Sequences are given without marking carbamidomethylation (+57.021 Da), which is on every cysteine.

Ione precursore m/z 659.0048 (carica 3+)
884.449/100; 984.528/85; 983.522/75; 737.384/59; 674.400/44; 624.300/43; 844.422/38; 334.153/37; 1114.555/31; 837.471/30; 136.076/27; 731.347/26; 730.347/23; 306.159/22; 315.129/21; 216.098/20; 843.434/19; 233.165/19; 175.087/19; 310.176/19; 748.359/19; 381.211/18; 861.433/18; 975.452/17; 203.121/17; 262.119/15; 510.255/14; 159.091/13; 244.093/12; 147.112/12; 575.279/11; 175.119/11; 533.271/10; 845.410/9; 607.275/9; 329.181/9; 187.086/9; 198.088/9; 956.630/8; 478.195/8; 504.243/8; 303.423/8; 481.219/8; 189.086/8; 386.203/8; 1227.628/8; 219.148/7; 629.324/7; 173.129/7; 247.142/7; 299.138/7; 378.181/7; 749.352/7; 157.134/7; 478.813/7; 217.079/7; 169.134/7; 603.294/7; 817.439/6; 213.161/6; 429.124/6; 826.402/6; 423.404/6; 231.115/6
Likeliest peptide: FNTGISQLMVFINEAYK - 0.99
Molecular formula: C91H139N21O26S | Precursor error: +0.2 ppm | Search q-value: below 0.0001 | Protein: Leucine--tRNA ligase (leuS, A0ABM5M0D6) | Organism: Bacillus atrophaeus | Order not shown by the fragments: F1-N2, T3-I5, S6-Q7
Peak identities:
ion	m/z
y1 +K	147.112
y2 +Y	310.176
y3 +A	381.211
y4 +E	510.255
y5 +N	624.300
y6 +I	737.384
y7 +F	884.449
y8 +V	983.522
y9 +M	1114.555
y10 +L	1227.628
b2 +FN	262.119
b5 +TGI	533.271
b7 +SQ	748.359
b8 +L	861.433
y5-NH3	607.275
b7-H2O	730.347
b7-NH3	731.347
b8-H2O	843.434
b8-NH3	844.422
b9-NH3	975.452
int NT-H2O	198.088
int MV-CO	203.121
int NT	216.098
int VF-CO	219.148
int MV	231.115
int NE	244.093
int VF	247.142
int NEA	315.129
int ISQ	329.181
int MVF	378.181
int NTGI	386.203
int NEAY	478.195
int FINE	504.243
imm(Y)	136.076
y8 isotope	984.528

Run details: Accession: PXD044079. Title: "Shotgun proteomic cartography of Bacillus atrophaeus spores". Sample source (organism): Bacillus atrophaeus ATCC 9372. Enzyme: trypsin. The peptides were measured on Q Exactive HF.